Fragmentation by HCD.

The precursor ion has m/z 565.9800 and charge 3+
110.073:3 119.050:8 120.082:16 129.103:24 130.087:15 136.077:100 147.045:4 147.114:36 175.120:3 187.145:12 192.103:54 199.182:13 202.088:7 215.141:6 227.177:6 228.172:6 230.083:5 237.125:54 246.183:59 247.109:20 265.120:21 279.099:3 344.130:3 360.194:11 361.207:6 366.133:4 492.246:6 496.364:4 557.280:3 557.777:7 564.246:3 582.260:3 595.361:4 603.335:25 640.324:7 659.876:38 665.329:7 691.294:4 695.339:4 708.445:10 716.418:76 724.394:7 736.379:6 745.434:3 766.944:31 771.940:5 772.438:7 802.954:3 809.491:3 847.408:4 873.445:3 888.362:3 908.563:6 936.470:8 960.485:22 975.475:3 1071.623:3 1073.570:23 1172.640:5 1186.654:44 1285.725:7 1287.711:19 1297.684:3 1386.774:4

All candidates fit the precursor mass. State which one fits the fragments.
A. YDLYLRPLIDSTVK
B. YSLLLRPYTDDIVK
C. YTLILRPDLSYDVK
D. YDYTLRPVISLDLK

C, peptide YTLILRPDLSYDVK. Matched b and y ions per candidate: 4 for A, 3 for B, 10 for C and 3 for D.

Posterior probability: 0.90
What each peak is:
147.114  y1
246.183  y2
361.207  y3
724.394  y6
936.470  y8
603.335  y10²⁺
659.876  y11²⁺
716.418  y12²⁺
766.944  y13²⁺
265.120  b2
129.103  y1-H2O
130.087  y1-NH3
228.172  y2-H2O
247.109  b2-H2O
360.194  b3-H2O
237.125  a2
187.145  TL-CO internal
199.182  LI-CO internal
215.141  TL internal
227.177  LI internal
279.099  YD internal
366.133  SYD internal
496.364  LILR internal
691.294  PDLSYD internal
136.077  imm. Y